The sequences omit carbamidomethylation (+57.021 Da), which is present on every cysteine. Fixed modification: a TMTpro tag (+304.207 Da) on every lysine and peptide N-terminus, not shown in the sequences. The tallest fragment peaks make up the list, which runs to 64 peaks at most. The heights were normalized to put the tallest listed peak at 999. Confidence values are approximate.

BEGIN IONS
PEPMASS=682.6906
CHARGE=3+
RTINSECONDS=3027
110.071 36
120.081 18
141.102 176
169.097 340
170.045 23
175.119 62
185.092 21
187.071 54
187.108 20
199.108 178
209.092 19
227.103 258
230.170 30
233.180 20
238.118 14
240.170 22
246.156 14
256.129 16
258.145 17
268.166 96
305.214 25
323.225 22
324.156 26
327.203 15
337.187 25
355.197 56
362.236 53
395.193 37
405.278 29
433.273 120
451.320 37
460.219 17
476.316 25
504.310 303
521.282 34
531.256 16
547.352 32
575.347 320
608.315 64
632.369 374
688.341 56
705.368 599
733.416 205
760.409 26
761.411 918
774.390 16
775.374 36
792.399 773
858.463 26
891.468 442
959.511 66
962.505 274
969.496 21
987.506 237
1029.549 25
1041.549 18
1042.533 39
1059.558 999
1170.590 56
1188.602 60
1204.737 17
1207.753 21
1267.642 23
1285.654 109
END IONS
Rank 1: GAAAGEPEPAVSPSFQAR
Probability: 99%
Mods: only the fixed ones
Mass error: -0.1 ppm
Backbone bonds with an ion: 16 of 17
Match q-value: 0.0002
From protein: Multiple C2 and transmembrane domain-containing protein 1 (Mctp1, D4ABL6)
Organism: Rattus norvegicus
Measured neutral mass: 2045.050 Da
Order taken from the database: F15-Q16
Peak identities:
| m/z | ion |
|---|---|
| 120.081 | imm(F) |
| 141.102 | PA-CO internal |
| 169.097 | PA internal |
| 175.119 | y_1+ |
| 185.092 | SP internal |
| 187.071 | GE internal |
| 187.108 | VS internal |
| 199.108 | EP-CO internal |
| 209.092 | EP-H2O internal |
| 227.103 | EP internal |
| 246.156 | y_2+ |
| 258.145 | AVS internal |
| 268.166 | PAV internal |
| 305.214 | tag ion |
| 324.156 | PEP internal |
| 355.197 | PAVS internal |
| 362.236 | b_1+ |
| 395.193 | PEPA internal |
| 405.278 | a_2+ |
| 433.273 | b_2+ |
| 460.219 | PSFQ internal |
| 476.316 | a_3+ |
| 504.310 | b_3+ |
| 521.282 | y_4+ |
| 531.256 | PSFQA internal |
| 547.352 | a_4+ |
| 575.347 | b_4+ |
| 608.315 | y_5+ |
| 632.369 | b_5+ |
| 688.341 | y_6-NH3+ |
| 705.368 | y_6+ |
| 733.416 | a_6+ |
| 761.411 | b_6+ |
| 774.390 | y_7-H2O+ |
| 775.374 | y_7-NH3+ |
| 792.399 | y_7+ |
| 858.463 | b_7+ |
| 891.468 | y_8+ |
| 959.511 | a_8+ |
| 962.505 | y_9+ |
| 969.496 | b_8-H2O+ |
| 987.506 | b_8+ |
| 1041.549 | y_10-H2O+ |
| 1042.533 | y_10-NH3+ |
| 1059.558 | y_10+ |
| 1170.590 | y_11-H2O+ |
| 1188.602 | y_11+ |
| 1267.642 | y_12-H2O+ |
| 1285.654 | y_12+ |

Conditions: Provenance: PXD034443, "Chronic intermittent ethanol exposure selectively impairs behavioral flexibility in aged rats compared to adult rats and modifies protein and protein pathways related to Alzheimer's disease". Sample source (organism): Rattus norvegicus. Sample details: material: hippocampus; time: aged (70 weeks old at start); tmt mix: ethanol gavage and water gavage rats; fraction: 14. The proteins had been digested by trypsin. Note that the instrument was Q Exactive HF.